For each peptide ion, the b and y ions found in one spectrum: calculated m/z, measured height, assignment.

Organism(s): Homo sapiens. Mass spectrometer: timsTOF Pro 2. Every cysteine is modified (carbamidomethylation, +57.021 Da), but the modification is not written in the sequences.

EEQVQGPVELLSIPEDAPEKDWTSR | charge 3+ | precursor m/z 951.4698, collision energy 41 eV
#1 (387.151,723) b3
#2 (486.219,834) b4
#3 (549.278,999) y4
#4 (614.278,613) b5
#5 (671.299,674) b6
#6 (715.831,797) y12^2
#7 (1043.029,827) y18^2
#8 (1091.555,932) y19^2
#9 (1120.066,846) y20^2
#10 (1184.095,638) y21^2
#11 (1233.629,711) y22^2
#12 (1430.655,270) y12

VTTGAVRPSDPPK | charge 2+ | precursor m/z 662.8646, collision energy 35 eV
#1 (244.166,432) y2
#2 (341.218,999) y3
#3 (640.330,463) y6
#4 (685.399,255) b7
#5 (796.431,224) y7
#6 (869.484,420) b9
#7 (966.537,108) y9
#8 (984.511,498) b10
#9 (1023.558,301) y10
#10 (1081.564,467) b11
#11 (1124.606,544) y11
#12 (1225.654,212) y12

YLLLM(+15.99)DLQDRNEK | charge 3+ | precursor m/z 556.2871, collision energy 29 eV
#1 (390.239,303) b3
#2 (451.738,606) y7^2
#3 (546.299,192) y4
#4 (582.769,589) y9^2
#5 (639.311,662) y10^2
#6 (639.332,649) b10^2
#7 (661.326,465) y5
#8 (695.853,999) y11^2
#9 (696.353,337) b11^2
#10 (752.395,645) y12^2
#11 (789.385,623) y6
#12 (1017.496,559) y8
#13 (1164.531,132) y9

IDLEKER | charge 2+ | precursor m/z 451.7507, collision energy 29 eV
#1 (432.257,312) y3
#2 (561.299,402) y4
#3 (674.383,530) y5
#4 (728.383,213) b6
#5 (789.410,999) y6

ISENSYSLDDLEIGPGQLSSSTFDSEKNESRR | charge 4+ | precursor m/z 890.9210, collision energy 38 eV
#1 (503.257,631) y8^2
#2 (694.304,562) b6
#3 (728.345,881) y12^2
#4 (894.420,412) b8
#5 (964.459,999) y17^2
#6 (1009.447,319) b9
#7 (1012.985,731) y18^2
#8 (1041.496,900) y19^2
#9 (1098.038,637) y20^2
#10 (1124.474,937) b10
#11 (1162.559,531) y21^2
#12 (1237.558,362) b11
#13 (1366.601,469) b12
#14 (1479.685,369) b13
#15 (1536.706,462) b14

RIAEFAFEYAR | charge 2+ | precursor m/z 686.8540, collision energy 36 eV
#1 (470.272,999) b4
#2 (538.262,341) y4
#3 (685.330,775) y5
#4 (688.378,798) b6
#5 (835.446,596) b7
#6 (964.489,689) b8
#7 (1032.479,263) y8
#8 (1103.516,449) y9
#9 (1198.589,418) b10
#10 (1216.600,705) y10

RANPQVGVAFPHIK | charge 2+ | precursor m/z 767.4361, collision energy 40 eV
#1 (494.309,589) y4
#2 (666.368,999) b6
#3 (822.458,659) b8
#4 (893.495,659) b9
#5 (1040.564,525) b10

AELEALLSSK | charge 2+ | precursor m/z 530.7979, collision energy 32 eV
#1 (314.171,655) b3
#2 (321.177,632) y3
#3 (434.261,568) y4
#4 (547.345,614) y5
#5 (618.382,999) y6
#6 (747.425,982) y7
#7 (860.509,763) y8

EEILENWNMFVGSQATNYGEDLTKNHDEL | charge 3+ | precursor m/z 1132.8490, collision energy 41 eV
#1 (259.092,286) b2
#2 (372.177,451) b3
#3 (614.303,441) b5
#4 (627.273,577) y5
#5 (728.346,315) b6
#6 (824.876,689) y14^2
#7 (914.425,509) b7
#8 (969.500,335) y8
#9 (996.451,999) y18^2
#10 (1185.039,340) y21^2
#11 (1242.061,727) y22^2
#12 (1392.122,461) y24^2
#13 (1456.643,344) y25^2
#14 (1513.185,456) y26^2
#15 (1569.727,466) y27^2

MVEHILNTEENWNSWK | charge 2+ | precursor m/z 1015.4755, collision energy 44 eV
#1 (333.192,439) y2
#2 (610.302,409) b5
#3 (723.386,878) b6
#4 (834.389,636) y6
#5 (837.429,999) b7
#6 (963.432,469) y7
#7 (1092.474,222) y8
#8 (1193.522,474) y9

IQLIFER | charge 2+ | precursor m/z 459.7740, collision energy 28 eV
#1 (242.150,442) b2
#2 (304.162,349) y2
#3 (355.234,320) b3
#4 (451.230,397) y3
#5 (564.314,646) y4
#6 (677.398,999) y5
#7 (805.457,698) y6